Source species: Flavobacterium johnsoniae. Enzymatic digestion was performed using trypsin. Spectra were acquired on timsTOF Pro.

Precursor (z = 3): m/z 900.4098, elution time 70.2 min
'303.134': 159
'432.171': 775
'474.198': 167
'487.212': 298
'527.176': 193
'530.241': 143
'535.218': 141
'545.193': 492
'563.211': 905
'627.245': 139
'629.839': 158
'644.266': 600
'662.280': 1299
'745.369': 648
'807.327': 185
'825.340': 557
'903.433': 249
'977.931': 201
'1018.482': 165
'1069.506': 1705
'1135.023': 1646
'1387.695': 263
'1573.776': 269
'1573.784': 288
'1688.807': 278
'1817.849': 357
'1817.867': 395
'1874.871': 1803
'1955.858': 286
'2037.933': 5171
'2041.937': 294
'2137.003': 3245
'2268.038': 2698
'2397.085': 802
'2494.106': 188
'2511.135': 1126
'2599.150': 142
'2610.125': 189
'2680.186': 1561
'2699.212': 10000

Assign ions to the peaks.
2699.212: p, 2037.933: y(16), 2137.003: y(17), 2268.038: y(18), 1874.871: y(15), 662.280: b(6), 2511.135: y(20), 563.211: b(5), 2397.085: y(19), 432.171: b(4), 745.369: y(5), 644.266: b(6)-H2O, 825.340: b(7), 545.193: b(5)-H2O, 1817.849: y(14), 1688.807: y(13), 1573.776: y(12), 1387.695: y(11), 903.433: y(7), 977.931: b(17)^2+, 2494.106: y(20)-NH3, 807.327: b(7)-H2O, 474.198: int. NEMV, 303.134: b(3), 629.839: y(10)^2+, 535.218: a(5)

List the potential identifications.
{"TSNEMVYGEDWEIKNGTPYFYR": "almost certain"}

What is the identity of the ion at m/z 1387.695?
At m/z 1387.695: y(11), corresponding to the last 11 residues (EIKNGTPYFYR), charge 1+.

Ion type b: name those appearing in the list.
b3, b4, b5, b6, b7 and b17.

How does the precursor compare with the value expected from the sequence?
The deviation from the calculated m/z of 900.4076 is +2.4 ppm.